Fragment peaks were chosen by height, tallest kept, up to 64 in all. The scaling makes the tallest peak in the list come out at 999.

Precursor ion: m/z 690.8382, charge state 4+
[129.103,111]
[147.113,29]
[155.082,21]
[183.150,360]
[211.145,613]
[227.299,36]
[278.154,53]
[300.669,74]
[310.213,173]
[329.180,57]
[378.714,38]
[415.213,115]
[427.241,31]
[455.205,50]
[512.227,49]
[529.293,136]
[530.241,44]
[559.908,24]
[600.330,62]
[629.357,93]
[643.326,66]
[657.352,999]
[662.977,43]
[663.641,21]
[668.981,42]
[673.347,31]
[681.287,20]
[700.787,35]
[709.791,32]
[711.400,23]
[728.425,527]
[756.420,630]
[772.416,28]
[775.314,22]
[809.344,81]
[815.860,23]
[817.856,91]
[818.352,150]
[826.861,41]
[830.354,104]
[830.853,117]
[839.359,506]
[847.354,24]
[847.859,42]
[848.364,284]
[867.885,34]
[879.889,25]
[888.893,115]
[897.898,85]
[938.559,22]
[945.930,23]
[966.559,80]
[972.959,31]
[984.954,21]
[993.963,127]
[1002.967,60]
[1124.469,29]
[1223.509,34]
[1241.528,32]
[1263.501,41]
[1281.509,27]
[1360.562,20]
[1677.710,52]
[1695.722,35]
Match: not identified
Neutral mass: 2759.324 Da

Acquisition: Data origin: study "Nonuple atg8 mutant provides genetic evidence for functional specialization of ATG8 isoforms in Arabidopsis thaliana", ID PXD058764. Sample species: Arabidopsis thaliana. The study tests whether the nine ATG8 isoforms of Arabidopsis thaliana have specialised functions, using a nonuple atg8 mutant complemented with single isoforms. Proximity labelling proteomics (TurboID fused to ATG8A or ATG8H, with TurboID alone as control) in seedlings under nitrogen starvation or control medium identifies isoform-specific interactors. Recorded for this sample: strain: Col-0; material: seedlings, 7-day-old; extract: streptavidin pull-down of biotinylated proteins, on-bead trypsin digest. Protease: trypsin. Note that the data were acquired on Orbitrap Exploris 480 with HCD fragmentation.